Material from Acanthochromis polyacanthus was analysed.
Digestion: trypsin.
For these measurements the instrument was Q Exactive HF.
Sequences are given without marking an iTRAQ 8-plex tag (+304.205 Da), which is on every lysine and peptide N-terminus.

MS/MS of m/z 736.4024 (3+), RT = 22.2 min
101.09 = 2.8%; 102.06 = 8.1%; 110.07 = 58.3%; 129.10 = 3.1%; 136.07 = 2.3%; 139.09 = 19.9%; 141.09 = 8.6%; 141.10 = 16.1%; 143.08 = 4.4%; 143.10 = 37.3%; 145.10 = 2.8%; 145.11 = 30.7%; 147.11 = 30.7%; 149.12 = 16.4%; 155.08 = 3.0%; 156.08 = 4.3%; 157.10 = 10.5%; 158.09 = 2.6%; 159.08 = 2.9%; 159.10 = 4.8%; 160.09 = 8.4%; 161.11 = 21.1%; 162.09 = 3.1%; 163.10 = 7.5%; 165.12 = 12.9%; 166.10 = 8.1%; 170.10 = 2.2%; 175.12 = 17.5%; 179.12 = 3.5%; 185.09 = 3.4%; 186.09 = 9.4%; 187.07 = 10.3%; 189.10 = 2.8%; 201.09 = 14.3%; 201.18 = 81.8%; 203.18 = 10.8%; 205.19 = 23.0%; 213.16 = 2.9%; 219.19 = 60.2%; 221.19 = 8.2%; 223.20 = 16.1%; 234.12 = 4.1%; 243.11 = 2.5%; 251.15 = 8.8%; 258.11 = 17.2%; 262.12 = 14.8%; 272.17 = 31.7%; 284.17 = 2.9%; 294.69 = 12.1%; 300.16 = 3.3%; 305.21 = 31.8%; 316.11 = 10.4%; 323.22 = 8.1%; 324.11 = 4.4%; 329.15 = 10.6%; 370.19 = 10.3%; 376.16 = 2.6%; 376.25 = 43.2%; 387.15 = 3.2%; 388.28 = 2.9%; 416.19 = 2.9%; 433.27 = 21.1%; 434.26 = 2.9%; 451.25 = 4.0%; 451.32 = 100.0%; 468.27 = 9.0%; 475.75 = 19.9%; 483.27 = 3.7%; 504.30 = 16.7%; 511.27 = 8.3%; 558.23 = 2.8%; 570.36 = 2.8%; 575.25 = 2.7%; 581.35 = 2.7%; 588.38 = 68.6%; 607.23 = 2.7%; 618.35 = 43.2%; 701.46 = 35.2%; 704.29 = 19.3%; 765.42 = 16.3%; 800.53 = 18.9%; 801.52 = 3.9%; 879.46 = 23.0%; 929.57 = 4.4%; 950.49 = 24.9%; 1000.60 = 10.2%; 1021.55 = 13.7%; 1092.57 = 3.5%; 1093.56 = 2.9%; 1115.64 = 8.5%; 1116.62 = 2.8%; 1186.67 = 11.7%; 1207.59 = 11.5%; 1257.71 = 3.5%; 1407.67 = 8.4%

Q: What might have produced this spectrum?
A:
1. AGANFNAAADAEVLHK - secure

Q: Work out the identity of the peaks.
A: y_1+ at 451.32, y_2+ at 588.38, Imm-H at 110.07, b_4+ at 618.35, b_1+ at 376.25, y_3+ at 701.46, cleaved tag at 305.21, b_7+ at 950.49, b_6+ at 879.46, b_2+ at 433.27, y_4+ at 800.53, int. AAD at 258.11, b_3+ at 504.30, b_5+ at 765.42, int. NF at 262.12, int. AE at 201.09, b_8+ at 1021.55, y_2++ at 294.69, y_8+ at 1186.67, b_10+ at 1207.59, int. AAAD at 329.15, int. DAE at 316.11, int. AD at 187.07, y_6+ at 1000.60, int. AN at 186.09, int. LH at 251.15, y_7+ at 1115.64, b_12+ at 1407.67, Imm-E at 102.06, int. AA at 143.08, y_5+ at 929.57, int. NF-CO at 234.12, y_9+ at 1257.71, b_9+ at 1092.57, int. AEV at 300.16, int. ADAE at 387.15, int. AD-CO at 159.08, int. VL at 213.16, int. AN-CO at 158.09, int. NFN at 376.16, int. GAN at 243.11

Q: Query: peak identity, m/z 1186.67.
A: m/z 1186.67, ion y_8+, the last 8 residues (ADAEVLHK), charge 1+.

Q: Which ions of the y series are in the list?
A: y1, y2, y3, y4, y5, y6, y7, y8 and y9.